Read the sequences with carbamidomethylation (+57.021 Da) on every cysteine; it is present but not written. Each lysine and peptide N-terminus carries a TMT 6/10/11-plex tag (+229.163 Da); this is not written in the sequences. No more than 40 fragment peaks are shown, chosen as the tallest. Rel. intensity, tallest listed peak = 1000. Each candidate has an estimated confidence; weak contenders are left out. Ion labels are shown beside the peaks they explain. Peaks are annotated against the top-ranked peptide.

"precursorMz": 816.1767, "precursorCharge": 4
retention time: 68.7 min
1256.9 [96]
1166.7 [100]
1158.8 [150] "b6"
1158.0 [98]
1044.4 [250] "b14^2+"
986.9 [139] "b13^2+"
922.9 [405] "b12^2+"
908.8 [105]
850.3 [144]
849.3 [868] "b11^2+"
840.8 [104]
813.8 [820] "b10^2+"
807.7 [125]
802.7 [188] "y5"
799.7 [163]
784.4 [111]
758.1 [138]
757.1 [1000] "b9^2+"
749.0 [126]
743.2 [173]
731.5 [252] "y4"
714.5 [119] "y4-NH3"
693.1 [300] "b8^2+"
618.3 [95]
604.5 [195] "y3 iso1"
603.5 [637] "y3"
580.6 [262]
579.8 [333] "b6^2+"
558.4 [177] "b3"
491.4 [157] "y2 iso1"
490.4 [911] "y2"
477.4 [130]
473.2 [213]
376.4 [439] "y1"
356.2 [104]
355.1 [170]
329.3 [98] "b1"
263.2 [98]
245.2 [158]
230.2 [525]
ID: VNDNKEPEQIAFQDEDEAQLNK
Confidence: 99%
Chemical formula: C132[13C]12H228N33[15N]3O49
Share of listed intensity explained: 70%
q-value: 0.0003
Neutral mass: 3260.678 Da

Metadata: Species of origin: Homo sapiens. Digestion: trypsin. Instrument: Orbitrap Fusion, HCD. Expect fragment mass errors of up to 0.5 m/z.